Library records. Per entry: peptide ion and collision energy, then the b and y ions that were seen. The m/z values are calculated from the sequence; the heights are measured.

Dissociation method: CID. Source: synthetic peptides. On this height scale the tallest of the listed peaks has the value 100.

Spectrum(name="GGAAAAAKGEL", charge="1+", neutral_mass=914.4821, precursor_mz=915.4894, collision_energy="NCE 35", mass_to_charge=[328.162, 399.199, 446.261, 470.236, 517.298, 588.335, 598.331, 655.352, 659.372, 730.409, 784.395, 801.446], height=[5, 19, 20, 35, 18, 13, 14, 26, 8, 5, 100, 3], ann=["b_5", "b_6", "y_4", "b_7", "y_5", "y_6", "b_8", "b_9", "y_7", "y_8", "b_10", "y_9"])

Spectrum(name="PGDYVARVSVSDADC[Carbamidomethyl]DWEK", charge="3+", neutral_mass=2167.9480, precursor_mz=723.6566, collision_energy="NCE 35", mass_to_charge=[270.108, 276.155, 289.134, 369.150, 380.193, 426.663, 429.727, 433.172, 462.235, 473.243, 519.695, 522.777, 532.240, 563.211, 566.293, 577.262, 603.277, 612.745, 623.807, 656.262, 659.325, 705.796, 716.839, 737.292, 759.378, 783.846, 796.854, 819.365, 852.319, 854.368, 858.447, 868.899, 923.356, 945.479, 947.407, 950.431, 1007.944, 1011.929, 1036.455, 1038.383, 1044.547, 1125.415, 1131.579, 1224.484, 1246.606, 1311.516, 1317.643, 1410.584], height=[34, 4, 2, 2, 17, 4, 22, 15, 30, 22, 2, 8, 12, 11, 14, 15, 3, 5, 44, 11, 16, 64, 16, 28, 17, 15, 2, 79, 36, 36, 11, 67, 46, 14, 12, 59, 61, 16, 100, 28, 20, 48, 6, 10, 3, 4, 2, 1], ann=["b_3", "y_2", "y_4^2", "y_5^2", "b_7^2", "y_6^2", "b_8^2", "b_4", "y_3", "b_9^2", "y_8^2", "b_10^2", "b_5", "y_9^2", "b_11^2", "y_4", "b_6", "y_10^2", "b_12^2", "y_11^2", "b_13^2", "y_12^2", "b_14^2", "y_5", "b_7", "y_13^2", "b_15^2", "y_14^2", "y_6", "b_16^2", "b_8", "y_15^2", "y_7", "b_9", "b_17^2", "y_16^2", "y_17^2", "b_18^2", "y_18^2", "y_8", "b_10", "y_9", "b_11", "y_10", "b_12", "y_11", "b_13", "y_12"])

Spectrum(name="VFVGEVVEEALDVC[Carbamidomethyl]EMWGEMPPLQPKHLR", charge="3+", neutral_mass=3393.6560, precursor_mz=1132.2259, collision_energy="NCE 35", mass_to_charge=[346.213, 532.277, 543.333, 608.853, 631.345, 650.410, 673.374, 701.885, 730.413, 778.468, 794.924, 859.456, 860.445, 891.552, 924.966, 988.605, 1004.981, 1054.516, 1059.536, 1085.658, 1112.029, 1168.571, 1172.620, 1204.090, 1216.698, 1268.611, 1287.647, 1333.132, 1345.741, 1382.666, 1402.762, 1432.201, 1485.708, 1496.722, 1525.233, 1554.237, 1574.767, 1610.779], height=[1, 3, 16, 3, 9, 6, 2, 8, 5, 3, 3, 5, 5, 2, 5, 7, 11, 31, 14, 11, 41, 34, 4, 43, 3, 46, 7, 75, 5, 100, 4, 43, 3, 13, 43, 2, 27, 3], ann=["b_3", "b_5", "y_9^2", "y_10^2", "b_6", "y_5", "y_11^2", "y_12^2", "b_7", "y_6", "y_13^2", "b_8", "y_14^2", "y_7", "y_15^2", "y_8", "y_16^2", "y_17^2", "b_10", "y_9", "y_18^2", "y_19^2", "b_11", "y_20^2", "y_10", "y_21^2", "b_12", "y_22^2", "y_11", "y_23^2", "y_12", "y_24^2", "b_26^2", "y_25^2", "y_26^2", "b_27^2", "y_27^2", "b_28^2"])

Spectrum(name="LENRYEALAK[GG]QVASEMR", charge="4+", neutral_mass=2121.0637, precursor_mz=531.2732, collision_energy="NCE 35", mass_to_charge=[175.119, 243.134, 257.143, 261.621, 297.139, 306.159, 346.673, 357.177, 378.529, 403.196, 410.703, 416.224, 435.202, 438.714, 439.903, 477.584, 482.917, 495.256, 510.607, 513.278, 522.234, 563.297, 567.290, 589.305, 593.271, 606.311, 623.832, 627.320, 649.991, 651.844, 659.351, 670.334, 676.341, 692.340, 715.873, 723.872, 765.407, 800.926, 805.384, 820.398, 844.442, 876.421, 989.505, 1060.542], height=[2, 14, 2, 8, 4, 11, 2, 4, 2, 19, 6, 11, 10, 18, 5, 13, 6, 25, 37, 40, 90, 7, 32, 7, 42, 4, 29, 100, 3, 7, 22, 32, 13, 17, 10, 7, 11, 7, 8, 6, 1, 13, 5, 3], ann=["y_1", "b_2", "b_4^2", "y_4^2", "y_5^2", "y_2", "y_6^2", "b_3", "y_9^3", "b_6^2", "y_7^2", "y_10^3", "y_3", "b_7^2", "y_11^3", "b_11^3", "y_12^3", "b_8^2", "b_12^3", "b_4", "y_4", "b_14^3", "y_9^2", "y_14^3", "y_5", "b_15^3", "y_10^2", "y_15^3", "b_16^3", "b_10^2", "y_11^2", "y_16^3", "b_5", "y_6", "b_11^2", "y_12^2", "b_12^2", "b_13^2", "b_6", "y_7", "b_14^2", "b_7", "b_8", "b_9"])

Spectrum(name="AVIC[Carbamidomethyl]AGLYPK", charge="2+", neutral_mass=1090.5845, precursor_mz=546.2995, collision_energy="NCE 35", mass_to_charge=[171.113, 244.166, 284.197, 324.689, 404.705, 407.229, 444.228, 461.247, 510.781, 515.265, 520.313, 572.286, 577.334, 648.372, 685.370, 808.402, 848.433, 921.486, 945.486], height=[4, 14, 9, 2, 10, 21, 5, 100, 5, 13, 20, 2, 12, 21, 15, 49, 21, 30, 3], ann=["b_2", "y_2", "b_3", "y_6^2", "y_7^2", "y_3", "b_4", "y_8^2", "y_9^2", "b_5", "y_4", "b_6", "y_5", "y_6", "b_7", "y_7", "b_8", "y_8", "b_9"])

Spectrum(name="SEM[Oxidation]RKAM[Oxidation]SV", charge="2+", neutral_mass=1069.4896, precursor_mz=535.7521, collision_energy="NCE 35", mass_to_charge=[205.118, 217.082, 352.154, 364.117, 423.191, 427.715, 433.697, 477.213, 492.236, 520.218, 551.286, 648.313, 707.387, 719.350, 854.422], height=[4, 6, 6, 10, 17, 100, 35, 43, 2, 16, 6, 12, 7, 14, 4], ann=["y_2", "b_2", "y_3", "b_3", "y_4", "y_7^2", "b_7^2", "b_8^2", "y_8^2", "b_4", "y_5", "b_5", "y_6", "b_6", "y_7"])

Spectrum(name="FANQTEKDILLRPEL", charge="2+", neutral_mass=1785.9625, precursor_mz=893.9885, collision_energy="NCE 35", mass_to_charge=[333.156, 358.197, 461.214, 484.792, 514.298, 548.840, 562.262, 580.801, 613.361, 627.382, 637.343, 663.885, 691.305, 715.394, 727.914, 740.466, 763.920, 784.936, 819.400, 820.454, 828.441, 853.551, 934.427, 968.578, 1047.510, 1096.672, 1160.595, 1225.715, 1273.679, 1326.763, 1429.780, 1454.821, 1568.864], height=[4, 20, 7, 2, 67, 1, 7, 2, 2, 53, 1, 2, 12, 100, 11, 91, 9, 70, 17, 31, 45, 83, 45, 87, 35, 82, 23, 56, 36, 53, 41, 6, 2], ann=["b_3", "y_3", "b_4", "y_8^2", "y_4", "y_9^2", "b_5", "b_10^2", "y_10^2", "y_5", "b_11^2", "y_11^2", "b_6", "b_12^2", "y_12^2", "y_6", "b_13^2", "y_13^2", "b_7", "y_14^2", "b_14^2", "y_7", "b_8", "y_8", "b_9", "y_9", "b_10", "y_10", "b_11", "y_11", "b_12", "y_12", "y_13"])

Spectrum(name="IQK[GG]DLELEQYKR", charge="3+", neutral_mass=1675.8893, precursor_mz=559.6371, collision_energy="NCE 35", mass_to_charge=[175.119, 242.150, 297.672, 300.161, 303.214, 356.703, 362.193, 418.735, 421.224, 466.277, 477.766, 483.256, 484.288, 539.798, 542.288, 594.336, 597.312, 599.315, 606.317, 687.849, 712.399, 718.381, 723.378, 782.410, 836.462, 841.441, 954.525, 1078.589], height=[3, 7, 2, 2, 2, 5, 2, 20, 1, 4, 5, 3, 9, 11, 23, 6, 16, 4, 2, 2, 3, 100, 7, 21, 3, 4, 2, 2], ann=["y_1", "b_2", "y_4^2", "b_4^2", "y_2", "b_5^2", "y_5^2", "y_6^2", "b_6^2", "y_3", "b_7^2", "y_7^2", "b_3", "y_8^2", "b_8^2", "y_4", "y_9^2", "b_4", "b_9^2", "b_10^2", "b_5", "y_10^2", "y_5", "y_11^2", "y_6", "b_6", "b_7", "y_8"])

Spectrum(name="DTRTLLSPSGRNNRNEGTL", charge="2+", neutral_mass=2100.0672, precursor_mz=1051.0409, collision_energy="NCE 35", mass_to_charge=[373.183, 689.358, 700.399, 784.916, 787.431, 803.401, 841.938, 864.953, 884.484, 906.459, 917.444, 934.970, 943.004, 971.516, 985.494, 993.527, 1028.537, 1130.566, 1184.638, 1298.681, 1314.651, 1401.683, 1412.724, 1728.899], height=[1, 8, 1, 12, 3, 6, 19, 2, 3, 12, 5, 8, 5, 21, 32, 100, 6, 2, 3, 6, 2, 1, 4, 1], ann=["b_3", "y_6", "b_6", "b_14^2", "b_7", "y_7", "b_15^2", "y_16^2", "b_8", "b_16^2", "y_8", "b_17^2", "y_17^2", "b_9", "b_18^2", "y_18^2", "b_10", "y_10", "b_11", "b_12", "y_12", "y_13", "b_13", "y_16"])

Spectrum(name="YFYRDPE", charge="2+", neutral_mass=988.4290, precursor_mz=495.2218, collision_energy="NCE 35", mass_to_charge=[245.113, 311.139, 360.140, 413.690, 421.695, 474.202, 516.241, 630.303, 679.305, 745.330, 826.373, 842.383], height=[20, 31, 4, 1, 6, 4, 8, 4, 100, 26, 6, 1], ann=["y_2", "b_2", "y_3", "y_6^2", "b_6^2", "b_3", "y_4", "b_4", "y_5", "b_5", "y_6", "b_6"])

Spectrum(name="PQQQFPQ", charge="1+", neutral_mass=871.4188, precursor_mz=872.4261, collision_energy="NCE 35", mass_to_charge=[354.177, 391.198, 482.236, 519.256, 629.304, 647.315, 726.357], height=[15, 2, 11, 2, 100, 4, 12], ann=["b_3", "y_3", "b_4", "y_4", "b_5", "y_5", "b_6"])

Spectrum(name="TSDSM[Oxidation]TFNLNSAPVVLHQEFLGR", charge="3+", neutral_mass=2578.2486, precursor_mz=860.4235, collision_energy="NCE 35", mass_to_charge=[304.114, 345.224, 391.146, 443.730, 492.293, 500.272, 538.181, 549.806, 599.341, 621.336, 639.229, 647.867, 683.385, 726.902, 749.394, 783.923, 786.297, 840.465, 886.453, 897.487, 900.340, 915.938, 971.021, 979.967, 999.537, 1013.424, 1021.545, 1095.062, 1098.605, 1127.467, 1138.578, 1174.565, 1196.092, 1214.499, 1239.608, 1285.536, 1294.727, 1365.764], height=[1, 1, 3, 5, 4, 3, 4, 7, 3, 9, 5, 29, 16, 13, 11, 65, 18, 58, 15, 100, 4, 2, 74, 2, 9, 14, 91, 27, 6, 3, 21, 1, 17, 2, 2, 4, 16, 1], ann=["b_3", "y_3", "b_4", "y_7^2", "y_4", "y_8^2", "b_5", "y_9^2", "y_10^2", "y_5", "b_6", "y_11^2", "y_12^2", "y_13^2", "y_6", "y_14^2", "b_7", "y_15^2", "y_7", "y_16^2", "b_8", "b_17^2", "y_17^2", "b_18^2", "y_8", "b_9", "y_18^2", "y_19^2", "y_9", "b_10", "y_20^2", "b_21^2", "y_21^2", "b_11", "y_22^2", "b_12", "y_11", "y_12"])

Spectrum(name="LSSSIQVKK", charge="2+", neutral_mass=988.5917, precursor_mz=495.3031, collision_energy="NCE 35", mass_to_charge=[147.113, 201.123, 275.208, 288.155, 351.729, 374.276, 375.187, 395.245, 422.250, 438.761, 488.271, 502.335, 615.419, 616.330, 702.451, 715.398, 789.483, 843.493, 876.515], height=[9, 23, 10, 10, 12, 11, 10, 80, 10, 100, 5, 15, 25, 10, 41, 19, 88, 23, 29], ann=["y_1", "b_2", "y_2", "b_3", "y_6^2", "y_3", "b_4", "y_7^2", "b_8^2", "y_8^2", "b_5", "y_4", "y_5", "b_6", "y_6", "b_7", "y_7", "b_8", "y_8"])